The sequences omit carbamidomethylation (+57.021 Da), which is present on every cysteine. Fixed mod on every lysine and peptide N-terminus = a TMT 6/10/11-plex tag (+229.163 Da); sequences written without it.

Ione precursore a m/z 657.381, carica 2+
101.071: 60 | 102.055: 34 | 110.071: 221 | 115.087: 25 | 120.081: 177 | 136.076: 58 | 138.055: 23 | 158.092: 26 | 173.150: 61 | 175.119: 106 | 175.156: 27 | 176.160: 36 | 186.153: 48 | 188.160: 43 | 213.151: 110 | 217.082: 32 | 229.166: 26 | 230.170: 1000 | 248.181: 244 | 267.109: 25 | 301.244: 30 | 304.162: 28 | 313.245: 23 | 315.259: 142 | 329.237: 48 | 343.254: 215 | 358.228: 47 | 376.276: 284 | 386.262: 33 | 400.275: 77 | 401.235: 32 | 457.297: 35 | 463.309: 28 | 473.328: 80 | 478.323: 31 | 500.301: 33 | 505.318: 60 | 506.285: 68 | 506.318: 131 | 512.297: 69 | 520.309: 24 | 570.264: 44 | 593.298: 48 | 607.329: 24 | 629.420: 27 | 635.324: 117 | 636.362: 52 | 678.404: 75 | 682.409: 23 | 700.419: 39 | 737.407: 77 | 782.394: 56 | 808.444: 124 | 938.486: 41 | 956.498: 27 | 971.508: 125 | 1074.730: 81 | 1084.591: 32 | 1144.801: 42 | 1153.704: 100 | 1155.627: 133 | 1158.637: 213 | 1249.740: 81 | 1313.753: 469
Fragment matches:
  376.276 y1
  505.318 y2
  636.362 y3
  737.407 y4
  808.444 y5
  971.508 y6
  343.254 b1
  506.318 b2
  678.404 b4
  938.486 b6
  315.259 a1
  478.323 a2
  1313.753 prec
  102.055 Imm-E
  136.076 Imm-Y
  230.170 cleaved tag
Top candidate: LYATMEK - secure, 99%
PTMs: only the fixed ones
Chemical formula: C54[13C]8H102N10[15N]2O16S
Matched intensity: 49%
Residues the ladder does not order: none

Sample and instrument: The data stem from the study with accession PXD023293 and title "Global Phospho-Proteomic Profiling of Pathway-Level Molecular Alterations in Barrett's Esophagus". Taxonomy: Homo sapiens. Digestion protease: trypsin. The instrument in this experiment was Q Exactive HF-X. The peak lists were processed by MaxQuant, which moves fragments of known charge to their 1+ m/z.